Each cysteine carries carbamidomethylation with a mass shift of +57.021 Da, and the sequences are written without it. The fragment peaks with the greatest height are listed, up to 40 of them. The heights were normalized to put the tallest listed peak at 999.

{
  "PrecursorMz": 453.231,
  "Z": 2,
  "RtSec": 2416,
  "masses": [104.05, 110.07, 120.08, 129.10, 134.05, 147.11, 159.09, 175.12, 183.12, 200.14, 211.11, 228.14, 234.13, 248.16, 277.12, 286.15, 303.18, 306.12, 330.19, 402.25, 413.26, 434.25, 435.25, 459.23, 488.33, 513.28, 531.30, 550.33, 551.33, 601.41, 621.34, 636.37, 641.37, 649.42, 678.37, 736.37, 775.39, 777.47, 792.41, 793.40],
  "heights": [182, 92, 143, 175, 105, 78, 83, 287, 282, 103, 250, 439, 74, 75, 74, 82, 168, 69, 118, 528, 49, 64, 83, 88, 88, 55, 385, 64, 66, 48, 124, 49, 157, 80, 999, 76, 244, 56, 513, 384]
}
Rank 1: KAGGVLDMD
Reliability: leaning
Measured neutral mass: 904.447 Da
Assignments:
134.05 y1
200.14 b2
413.26 b5
641.37 b7
183.12 b2-NH3
104.05 M immonium

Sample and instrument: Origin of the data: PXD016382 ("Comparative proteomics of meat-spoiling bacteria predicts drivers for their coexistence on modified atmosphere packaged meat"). Recorded for this sample: material: bacterial cells; medium: meat simulation medium; time: exponential growth phase. Proteins were proteolysed with trypsin. MS2 spectra: HCD, acquired on Q Exactive HF-X.